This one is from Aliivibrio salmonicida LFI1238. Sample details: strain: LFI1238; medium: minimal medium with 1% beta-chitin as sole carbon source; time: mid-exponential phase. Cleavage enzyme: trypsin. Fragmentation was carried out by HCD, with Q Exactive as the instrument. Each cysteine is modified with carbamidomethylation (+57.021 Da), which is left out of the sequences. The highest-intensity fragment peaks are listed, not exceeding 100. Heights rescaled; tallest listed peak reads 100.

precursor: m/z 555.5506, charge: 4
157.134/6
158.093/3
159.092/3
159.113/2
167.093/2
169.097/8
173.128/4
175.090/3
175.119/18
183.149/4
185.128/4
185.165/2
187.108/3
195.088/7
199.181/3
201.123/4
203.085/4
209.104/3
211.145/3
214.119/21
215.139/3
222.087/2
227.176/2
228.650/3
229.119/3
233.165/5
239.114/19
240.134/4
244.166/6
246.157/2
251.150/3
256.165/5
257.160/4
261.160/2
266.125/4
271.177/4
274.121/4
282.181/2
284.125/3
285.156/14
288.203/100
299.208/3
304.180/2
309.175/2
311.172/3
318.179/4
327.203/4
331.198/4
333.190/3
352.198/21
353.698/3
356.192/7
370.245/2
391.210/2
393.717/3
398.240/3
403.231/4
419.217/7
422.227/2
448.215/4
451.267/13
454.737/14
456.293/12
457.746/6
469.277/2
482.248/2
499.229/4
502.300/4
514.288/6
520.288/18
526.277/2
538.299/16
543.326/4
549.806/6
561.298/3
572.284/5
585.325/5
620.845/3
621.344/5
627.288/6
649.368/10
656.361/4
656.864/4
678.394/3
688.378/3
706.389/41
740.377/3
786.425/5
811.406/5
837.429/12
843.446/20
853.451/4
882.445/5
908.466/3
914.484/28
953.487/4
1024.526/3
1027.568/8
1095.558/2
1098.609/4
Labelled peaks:
175.12,y1+
288.20,y2+
403.23,y3+
502.30,y4+
649.37,y5+
786.43,y6+
393.72,y6++
843.45,y7+
422.23,y7++
914.48,y8+
457.75,y8++
1027.57,y9+
514.29,y9++
1098.61,y10+
549.81,y10++
585.33,y11++
620.85,y12++
656.36,y13++
239.11,b2+
352.20,b3+
451.27,b4+
538.30,b5+
318.18,b6++
706.39,b7+
353.70,b7++
837.43,b8+
419.22,b8++
908.47,b9+
454.74,b9++
561.30,b12++
158.09,y1-NH3+
271.18,y2-NH3+
520.29,b5-H2O+
309.18,b6-H2O++
688.38,b7-H2O+
678.39,a7+
157.13,internal-AI-CO
159.11,internal-VS-CO
167.09,internal-GH-CO
169.10,internal-PA
175.09,internal-AM-CO
185.13,internal-AI
187.11,internal-VS
195.09,internal-GH
201.12,internal-DI-CO
203.09,internal-AM
214.12,internal-AAA
229.12,internal-DI
251.15,internal-HL
256.17,internal-AAI
266.13,internal-AGH
274.12,internal-AMA
285.16,internal-AAAA
327.20,internal-AAAI
499.23,internal-HFVD
621.34,y12++ iso1
656.86,y13++ iso1
Proposed sequence: THLVSPAMAAAAAIAGHFVDIR, secure, 99%
Modified residues: none | Chemical formula: C99H159N29O27S | Precursor mass error: +2.3 ppm | Cleavages seen: 20 of 21 | Source protein: 3-isopropylmalate dehydratase large subunit (leuC, B6ELJ8) | Position in protein: 444-465 | Precursor neutral mass: 2218.173 Da | Order not shown by the fragments: T1-H2